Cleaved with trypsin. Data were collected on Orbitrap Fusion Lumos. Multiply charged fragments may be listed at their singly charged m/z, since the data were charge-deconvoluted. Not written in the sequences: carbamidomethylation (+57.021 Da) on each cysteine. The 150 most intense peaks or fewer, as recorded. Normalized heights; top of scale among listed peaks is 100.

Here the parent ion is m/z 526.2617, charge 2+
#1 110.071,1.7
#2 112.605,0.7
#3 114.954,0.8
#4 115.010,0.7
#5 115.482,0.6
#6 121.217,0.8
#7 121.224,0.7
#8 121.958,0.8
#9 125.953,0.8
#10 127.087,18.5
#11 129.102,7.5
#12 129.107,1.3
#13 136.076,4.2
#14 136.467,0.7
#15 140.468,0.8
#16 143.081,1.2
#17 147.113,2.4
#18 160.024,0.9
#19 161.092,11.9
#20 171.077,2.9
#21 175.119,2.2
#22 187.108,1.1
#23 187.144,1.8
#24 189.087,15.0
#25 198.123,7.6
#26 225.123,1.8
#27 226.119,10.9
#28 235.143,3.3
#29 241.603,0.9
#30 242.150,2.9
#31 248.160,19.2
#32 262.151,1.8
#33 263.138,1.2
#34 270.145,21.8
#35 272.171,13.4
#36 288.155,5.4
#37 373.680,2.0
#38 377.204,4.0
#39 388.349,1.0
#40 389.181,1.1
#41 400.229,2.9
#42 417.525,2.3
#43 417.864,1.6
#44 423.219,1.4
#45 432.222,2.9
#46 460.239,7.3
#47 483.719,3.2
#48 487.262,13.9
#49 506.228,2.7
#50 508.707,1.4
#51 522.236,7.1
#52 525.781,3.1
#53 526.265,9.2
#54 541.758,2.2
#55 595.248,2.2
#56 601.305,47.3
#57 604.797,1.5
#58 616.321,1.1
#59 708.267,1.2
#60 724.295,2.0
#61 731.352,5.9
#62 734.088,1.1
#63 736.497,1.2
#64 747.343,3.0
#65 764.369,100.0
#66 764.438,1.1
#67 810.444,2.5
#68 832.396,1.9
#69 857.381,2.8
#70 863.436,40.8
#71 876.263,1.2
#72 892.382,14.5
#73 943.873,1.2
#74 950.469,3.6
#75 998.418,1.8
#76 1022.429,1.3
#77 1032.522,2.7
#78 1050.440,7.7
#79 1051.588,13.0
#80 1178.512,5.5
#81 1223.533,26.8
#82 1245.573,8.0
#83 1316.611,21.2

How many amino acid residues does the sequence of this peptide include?
A total of 9 residues.

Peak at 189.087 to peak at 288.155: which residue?
Difference 99.068, in line with valine (V) (residue mass 99.068).

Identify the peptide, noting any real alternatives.
TSVYNSQPR (99%)

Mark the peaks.
* 175.119 = y1
* 272.171 = y2
* 400.229 = y3
* 487.262 = y4
* 601.305 = y5
* 764.369 = y6
* 863.436 = y7
* 432.222 = y7++
* 950.469 = y8
* 189.087 = b2
* 288.155 = b3
* 747.343 = y6-NH3
* 373.680 = y6-H2O++
* 423.219 = y7-H2O++
* 171.077 = b2-H2O
* 270.145 = b3-H2O
* 161.092 = a2
* 526.265 = precursor++
* 187.108 = SV internal
* 198.123 = QP-CO internal
* 226.119 = QP internal
* 235.143 = VY-CO internal
* 263.138 = VY internal
* 136.076 = imm. Y

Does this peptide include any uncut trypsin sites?
None were missed.